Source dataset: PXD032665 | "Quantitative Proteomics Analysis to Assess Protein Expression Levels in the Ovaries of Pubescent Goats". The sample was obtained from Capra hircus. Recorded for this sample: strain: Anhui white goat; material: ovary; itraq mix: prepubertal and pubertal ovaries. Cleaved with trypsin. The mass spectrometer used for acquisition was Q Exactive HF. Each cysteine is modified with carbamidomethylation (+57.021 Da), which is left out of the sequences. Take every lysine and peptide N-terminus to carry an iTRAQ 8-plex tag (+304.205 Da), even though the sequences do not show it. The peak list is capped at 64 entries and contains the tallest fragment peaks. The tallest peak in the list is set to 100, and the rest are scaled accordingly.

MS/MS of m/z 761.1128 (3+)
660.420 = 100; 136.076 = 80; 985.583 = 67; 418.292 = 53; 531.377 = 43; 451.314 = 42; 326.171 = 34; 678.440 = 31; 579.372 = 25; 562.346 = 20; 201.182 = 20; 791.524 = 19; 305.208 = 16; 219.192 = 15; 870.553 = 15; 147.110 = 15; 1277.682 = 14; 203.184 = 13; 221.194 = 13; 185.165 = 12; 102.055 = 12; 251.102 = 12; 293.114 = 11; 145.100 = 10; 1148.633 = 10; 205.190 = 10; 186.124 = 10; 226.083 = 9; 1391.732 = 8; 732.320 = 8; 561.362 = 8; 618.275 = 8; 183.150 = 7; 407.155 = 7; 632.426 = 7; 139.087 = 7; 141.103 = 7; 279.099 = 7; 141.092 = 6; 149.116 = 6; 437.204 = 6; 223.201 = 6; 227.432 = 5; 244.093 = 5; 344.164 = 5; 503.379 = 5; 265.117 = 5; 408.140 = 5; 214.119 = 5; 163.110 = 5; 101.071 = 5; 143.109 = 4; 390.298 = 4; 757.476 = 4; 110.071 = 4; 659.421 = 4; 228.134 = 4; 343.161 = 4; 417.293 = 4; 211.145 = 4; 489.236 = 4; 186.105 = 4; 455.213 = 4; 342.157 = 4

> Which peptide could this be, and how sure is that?
LIEPLDYENVIVQK, probability 0.99

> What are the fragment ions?
101.07 [imm Q] | 102.06 [imm E] | 136.08 [imm Y] | 186.12 [NV-CO internal] | 214.12 [NV internal] | 228.13 [VQ internal] | 244.09 [EN internal] | 305.21 [tag ion] | 326.17 [PLD internal] | 343.16 [ENV internal] | 390.30 [a1] | 407.16 [YEN internal] | 408.14 [DYE internal] | 418.29 [b1] | 451.31 [y1] | 455.21 [EPLD internal] | 503.38 [a2] | 531.38 [b2] | 561.36 [y2-H2O] | 562.35 [y2-NH3] | 579.37 [y2] | 618.28 [PLDYE internal] | 632.43 [a3] | 660.42 [b3] | 678.44 [y3] | 757.48 [b4] | 791.52 [y4] | 870.55 [b5] | 985.58 [b6] | 1148.63 [b7] | 1277.68 [b8] | 1391.73 [b9]